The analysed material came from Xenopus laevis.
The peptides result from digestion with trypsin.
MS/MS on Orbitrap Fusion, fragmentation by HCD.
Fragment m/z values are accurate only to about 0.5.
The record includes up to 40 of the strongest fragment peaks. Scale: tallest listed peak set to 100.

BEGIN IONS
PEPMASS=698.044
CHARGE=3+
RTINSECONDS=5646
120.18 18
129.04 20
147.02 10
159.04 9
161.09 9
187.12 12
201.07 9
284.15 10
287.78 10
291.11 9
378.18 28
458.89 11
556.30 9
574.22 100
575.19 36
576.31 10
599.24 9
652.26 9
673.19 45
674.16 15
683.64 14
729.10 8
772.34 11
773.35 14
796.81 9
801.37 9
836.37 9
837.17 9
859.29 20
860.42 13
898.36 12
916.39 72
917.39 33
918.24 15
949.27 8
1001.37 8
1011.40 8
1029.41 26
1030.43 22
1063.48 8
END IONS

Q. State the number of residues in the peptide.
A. The peptide has 20 residues.

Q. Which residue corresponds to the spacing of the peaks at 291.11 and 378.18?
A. The step is 87.07; serine (S) has residue mass 87.03 and matches it.

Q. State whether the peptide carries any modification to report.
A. None to report.

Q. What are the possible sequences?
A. TSLEKELDLFGSVVPVSGSK
Estimated confidence: 0.99

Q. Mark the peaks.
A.
m/z 129.04: y1-H2O+
m/z 147.02: y1+
m/z 284.15: b3-H2O+
m/z 287.78: y6++
m/z 291.11: y3+
m/z 378.18: y4+
m/z 458.89: y10++ or b8++
m/z 556.30: y6-H2O+
m/z 574.22: y6+
m/z 575.19: y6+ 13C
m/z 652.26: b12-NH3++ or b12-H2O++
m/z 673.19: y7+
m/z 674.16: y7+ 13C
m/z 772.34: y8+
m/z 773.35: a7+
m/z 801.37: b7+
m/z 859.29: y9+
m/z 860.42: y9+ 13C
m/z 898.36: b8-H2O+ or y10-H2O+
m/z 916.39: y10+ or b8+
m/z 1001.37: a9+
m/z 1011.40: b9-H2O+
m/z 1029.41: b9+
m/z 1063.48: y11+